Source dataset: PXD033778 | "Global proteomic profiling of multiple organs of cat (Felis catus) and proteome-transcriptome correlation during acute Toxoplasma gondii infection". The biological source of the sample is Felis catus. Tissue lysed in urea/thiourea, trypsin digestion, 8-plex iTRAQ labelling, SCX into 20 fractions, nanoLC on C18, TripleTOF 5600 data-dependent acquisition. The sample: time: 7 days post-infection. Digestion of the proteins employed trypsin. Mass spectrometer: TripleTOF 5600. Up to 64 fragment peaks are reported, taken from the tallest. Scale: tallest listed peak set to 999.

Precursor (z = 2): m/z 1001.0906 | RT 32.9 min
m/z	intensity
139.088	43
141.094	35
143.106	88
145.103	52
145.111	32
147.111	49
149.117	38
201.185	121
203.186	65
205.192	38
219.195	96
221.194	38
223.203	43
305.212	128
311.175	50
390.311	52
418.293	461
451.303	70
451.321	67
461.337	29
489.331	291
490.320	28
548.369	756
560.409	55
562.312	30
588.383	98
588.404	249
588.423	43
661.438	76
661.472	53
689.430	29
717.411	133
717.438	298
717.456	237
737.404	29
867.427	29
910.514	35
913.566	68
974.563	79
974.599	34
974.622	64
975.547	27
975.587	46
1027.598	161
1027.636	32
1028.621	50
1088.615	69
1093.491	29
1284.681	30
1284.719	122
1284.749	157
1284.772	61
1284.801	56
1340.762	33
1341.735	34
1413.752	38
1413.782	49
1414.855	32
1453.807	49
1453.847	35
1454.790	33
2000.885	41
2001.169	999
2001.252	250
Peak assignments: 451.321 [y1 +K[iTRAQ8plex]]; 548.369 [y2 +P]; 974.599 [y6]; 1088.615 [y7 +N]; 1284.749 [y9 +PV]; 1413.782 [y10 +E]; 418.293 [b1 +[iTRAQ8plex]-I]; 489.331 [b2 +A]; 588.404 [b3 +V]; 717.438 [b4 +E]; 913.566 [b6 +PV]; 1027.598 [b7 +N]; 1340.762 [b10 +PSE]; 1453.807 [b11 +L]; 461.337 [a2]; 560.409 [a3]; 2001.169 [precursor]; 305.212 [intact tag]
Proposed peptide: [iTRAQ8plex]-IAVEPVNPSELPK[iTRAQ8plex]
Match confidence: secure
Mods: an iTRAQ 8-plex tag on the N-terminus and an iTRAQ 8-plex tag on K13 | Precursor error: -5.0 ppm | Intensity explained: 59% | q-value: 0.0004 | Protein: 116 kDa U5 small nuclear ribonucleoprotein component (EFTUD2, A0ABI7WSW4) | Protein positions: 599-611 | Observed mass: 2000.167 Da | Order not fixed by the main ion series: P5-V6, P8-E10